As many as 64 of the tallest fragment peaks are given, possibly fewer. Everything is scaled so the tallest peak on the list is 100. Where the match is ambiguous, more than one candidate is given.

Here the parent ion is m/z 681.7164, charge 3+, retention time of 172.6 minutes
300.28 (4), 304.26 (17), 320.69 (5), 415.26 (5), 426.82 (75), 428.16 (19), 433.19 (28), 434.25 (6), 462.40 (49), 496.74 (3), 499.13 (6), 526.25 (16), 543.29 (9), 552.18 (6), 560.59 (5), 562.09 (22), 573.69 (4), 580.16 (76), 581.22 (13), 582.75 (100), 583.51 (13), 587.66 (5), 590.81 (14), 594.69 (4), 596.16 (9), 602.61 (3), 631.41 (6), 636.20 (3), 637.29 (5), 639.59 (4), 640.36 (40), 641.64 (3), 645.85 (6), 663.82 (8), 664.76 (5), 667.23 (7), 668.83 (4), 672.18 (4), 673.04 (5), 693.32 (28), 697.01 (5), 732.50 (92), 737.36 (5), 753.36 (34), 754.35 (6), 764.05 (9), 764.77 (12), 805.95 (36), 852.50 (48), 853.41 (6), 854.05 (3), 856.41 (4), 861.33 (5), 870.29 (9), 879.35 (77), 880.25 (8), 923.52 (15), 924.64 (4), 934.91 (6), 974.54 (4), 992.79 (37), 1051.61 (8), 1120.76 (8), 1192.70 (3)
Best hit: [TMT6plex]-LAEPLVAQLDALFEER
Certainty: 0.99
PTMs: a TMT 6/10/11-plex tag on the N-terminus; Precursor error: +1.1 ppm; Matched intensity: 76%; Cleavages seen: 10 of 15; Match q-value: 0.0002; Taxon: Paratrimastix pyriformis; Observed mass: 2042.127 Da; Order not shown by the fragments: L1-E3, P4-L5, D10-A11, E15-R16
Peak identities:
304.26  y_2
433.19  y_3
580.16  y_4
693.32  y_5
879.35  y_7
496.74  y_8++
596.16  y_10++
645.85  y_11++
543.29  b_3
753.36  b_5
852.50  b_6
426.82  b_6++
923.52  b_7
462.40  b_7++
1051.61  b_8
526.25  b_8++
582.75  b_9++
732.50  b_12++
805.95  b_13++
870.29  b_14++
631.41  b_10-H2O++
640.36  b_4 or b_10++
434.25  y_3 M+1
581.22  y_4 M+1
754.35  b_5 M+1
853.41  b_6 M+1
880.25  y_7 M+1
924.64  b_7 M+1

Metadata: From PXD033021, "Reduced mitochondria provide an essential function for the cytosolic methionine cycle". Origin (species): Paratrimastix pyriformis. Experimental condition: material: cells; tmt channels: differential centrifugation subcellular fractions (LOPIT). Digestion enzyme: trypsin. Instrument = Orbitrap Fusion; fragmentation = CID. Low-resolution MS/MS; allow 0.5 m/z on fragment masses.